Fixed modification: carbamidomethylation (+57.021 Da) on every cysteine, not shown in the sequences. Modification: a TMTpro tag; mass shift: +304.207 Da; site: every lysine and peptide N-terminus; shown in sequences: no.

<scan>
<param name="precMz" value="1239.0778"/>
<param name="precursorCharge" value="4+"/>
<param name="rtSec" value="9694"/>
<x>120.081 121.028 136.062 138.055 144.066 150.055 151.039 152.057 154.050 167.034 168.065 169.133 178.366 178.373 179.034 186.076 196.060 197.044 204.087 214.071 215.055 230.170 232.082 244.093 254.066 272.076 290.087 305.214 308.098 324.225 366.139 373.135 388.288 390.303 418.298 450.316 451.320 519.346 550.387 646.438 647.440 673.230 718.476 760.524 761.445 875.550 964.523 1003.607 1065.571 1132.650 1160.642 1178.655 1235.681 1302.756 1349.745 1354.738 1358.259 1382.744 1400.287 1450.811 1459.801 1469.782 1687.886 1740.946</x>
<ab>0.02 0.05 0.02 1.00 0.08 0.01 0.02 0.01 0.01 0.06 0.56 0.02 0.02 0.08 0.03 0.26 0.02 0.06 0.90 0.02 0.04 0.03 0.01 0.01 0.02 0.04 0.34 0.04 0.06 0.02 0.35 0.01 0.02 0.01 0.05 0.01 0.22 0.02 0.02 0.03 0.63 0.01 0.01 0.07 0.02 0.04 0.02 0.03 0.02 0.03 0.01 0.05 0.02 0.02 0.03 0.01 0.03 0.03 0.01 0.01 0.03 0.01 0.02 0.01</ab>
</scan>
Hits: {"LTN[+2236.7623]QTLGFSFAVEQDIPVK as its M+1 isotope": "90%"}
Explained intensity: 84%
Bonds covered: 12 of 18
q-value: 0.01
From protein: Pregnancy zone protein (Pzp, Q61838)
Protein positions: 1441-1459
Species: Mus musculus
Neutral mass: 4952.282 Da (M+1 peak)
Residues whose order the peaks leave open: N3-Q4, T5-L6, G7-F10, A11-V12
Annotated peaks: 120.081 (F immonium), 138.055 (HexNAc fragment), 144.066 (HexNAc fragment), 168.065 (HexNAc-2H2O), 186.076 (HexNAc-H2O), 204.087 (HexNAc), 244.093 (int. QD), 290.087 (NeuGc-H2O), 305.214 (whole tag), 308.098 (NeuGc), 324.225 (y3^2), 366.139 (HexHexNAc), 373.135 (int. EQD), 390.303 (a1), 418.298 (b1), 451.320 (y1), 519.346 (b2), 550.387 (y2), 647.440 (y3), 760.524 (y4), 761.445 (b4), 875.550 (y5), 1003.607 (y6), 1132.650 (y7), 1302.756 (y9), 1358.259 (Y0^2), 1459.801 (Y1^2), 1740.946 (y13)

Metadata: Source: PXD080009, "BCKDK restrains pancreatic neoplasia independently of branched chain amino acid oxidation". This sample is of Mus musculus origin. Mouse pancreas tissue from a KRAS G12D PanIN model was analysed to study the role of BCKDK and BCKDH complex loss in pancreatic neoplasia. Phosphopeptides were enriched and quantified with TMT 16-plex labelling. Pancreas ground under liquid nitrogen, lysed with SDC, S-trap tryptic digestion, TMTpro 16-plex labelling, Fe-NTA phosphopeptide enrichment, nanoLC Orbitrap Fusion Lumos with FAIMS, DDA hrMS2. Recorded for this sample: material: pancreas tissue; extract: phosphopeptide enrichment (Fe-NTA). Cleaved with trypsin. Measured on Orbitrap Fusion Lumos (HCD).